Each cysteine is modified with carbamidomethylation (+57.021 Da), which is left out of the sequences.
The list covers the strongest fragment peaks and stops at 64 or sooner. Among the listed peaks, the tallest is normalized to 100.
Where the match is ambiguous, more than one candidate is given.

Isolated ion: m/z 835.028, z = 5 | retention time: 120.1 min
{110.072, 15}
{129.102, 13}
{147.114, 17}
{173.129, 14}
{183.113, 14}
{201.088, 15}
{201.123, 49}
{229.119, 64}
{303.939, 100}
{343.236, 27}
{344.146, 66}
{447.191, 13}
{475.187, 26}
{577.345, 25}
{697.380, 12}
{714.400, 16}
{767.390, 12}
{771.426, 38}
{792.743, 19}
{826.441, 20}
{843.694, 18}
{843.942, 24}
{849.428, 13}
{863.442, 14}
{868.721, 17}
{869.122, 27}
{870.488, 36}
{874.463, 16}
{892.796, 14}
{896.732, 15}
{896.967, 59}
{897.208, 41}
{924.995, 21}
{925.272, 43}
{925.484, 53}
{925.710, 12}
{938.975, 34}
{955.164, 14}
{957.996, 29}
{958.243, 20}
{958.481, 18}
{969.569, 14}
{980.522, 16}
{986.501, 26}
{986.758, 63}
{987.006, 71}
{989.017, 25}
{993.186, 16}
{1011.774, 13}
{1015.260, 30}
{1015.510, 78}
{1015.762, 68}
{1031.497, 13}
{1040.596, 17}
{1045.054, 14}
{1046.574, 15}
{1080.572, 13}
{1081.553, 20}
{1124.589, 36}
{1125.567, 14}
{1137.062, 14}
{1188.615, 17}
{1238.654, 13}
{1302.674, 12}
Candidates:
* IDDMLNVSGHLLSTAEVESALVEHEAVAEAAVVGHPHPVK - strong
Elemental formula: C182H292N50O60S
Backbone bonds with an ion: 18 of 39
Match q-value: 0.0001
Neutral mass: 4170.104 Da
Labelled peaks:
| m/z | ion |
|---|---|
| 110.072 | imm(H) |
| 129.102 | y_1-H2O |
| 147.114 | y_1 |
| 201.123 | a_2 |
| 229.119 | b_2 |
| 343.236 | y_3 |
| 344.146 | b_3 |
| 447.191 | a_4 |
| 475.187 | b_4 |
| 577.345 | y_5 |
| 697.380 | y_6-NH3 |
| 714.400 | y_6 |
| 771.426 | y_7 |
| 792.743 | y_23+++ |
| 870.488 | y_8 |
| 874.463 | y_17++ |
| 938.975 | y_18++ |
| 955.164 | y_28+++ |
| 969.569 | y_9 |
| 1040.596 | y_10 |
| 1045.054 | y_20++ |
| 1080.572 | y_21++ |
| 1188.615 | y_23++ |
| 1302.674 | y_25++ |

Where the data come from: Sample source (organism): Mus musculus. The sample: genotype: wild type; health: healthy. The peptides come from proteins digested with trypsin. Note that the data were acquired on Q Exactive HF-X with HCD fragmentation.